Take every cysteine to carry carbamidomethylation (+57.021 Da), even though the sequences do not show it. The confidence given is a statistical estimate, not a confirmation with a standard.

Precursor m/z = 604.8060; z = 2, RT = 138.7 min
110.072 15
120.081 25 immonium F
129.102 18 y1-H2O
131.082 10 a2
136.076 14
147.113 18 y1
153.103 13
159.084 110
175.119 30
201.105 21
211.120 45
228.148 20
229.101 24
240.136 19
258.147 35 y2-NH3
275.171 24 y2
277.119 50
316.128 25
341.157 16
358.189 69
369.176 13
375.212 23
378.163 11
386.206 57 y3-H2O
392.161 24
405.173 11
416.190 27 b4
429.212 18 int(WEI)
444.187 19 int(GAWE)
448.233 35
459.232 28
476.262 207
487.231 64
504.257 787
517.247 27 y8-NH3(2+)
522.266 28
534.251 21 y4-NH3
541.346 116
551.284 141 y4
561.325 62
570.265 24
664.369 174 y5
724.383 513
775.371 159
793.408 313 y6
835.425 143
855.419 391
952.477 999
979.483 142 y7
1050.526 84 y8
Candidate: TGAWEIFEQK
Conf.: 90%
PTMs: none | Formula: C56H81N13O17 | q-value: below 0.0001 | Protein's organism: Toxoplasma gondii
Probable second peptide in the scan: ASVPMYLLCR, 2+, precursor 605.31. Ions: y1 175.12, y3 448.23, y5 724.38, y6 855.42, y7 952.48

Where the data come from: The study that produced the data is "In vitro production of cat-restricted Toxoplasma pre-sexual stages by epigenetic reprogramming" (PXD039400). Species listed for the study: Homo sapiens and Toxoplasma gondii RH. Sample details: strain: RH AP2XII-1 mAID / AP2XI-2 mAID; material: infected human foreskin fibroblast cells; genotype: AP2XII-1 and AP2XI-2 conditional double knockdown (auxin-inducible degron); treatment: indole-3-acetic acid (AP2 depletion); time: 48 h; medium: DMEM with 10% fetal bovine serum. Protein digestion was performed with trypsin. The data come from Q Exactive HF.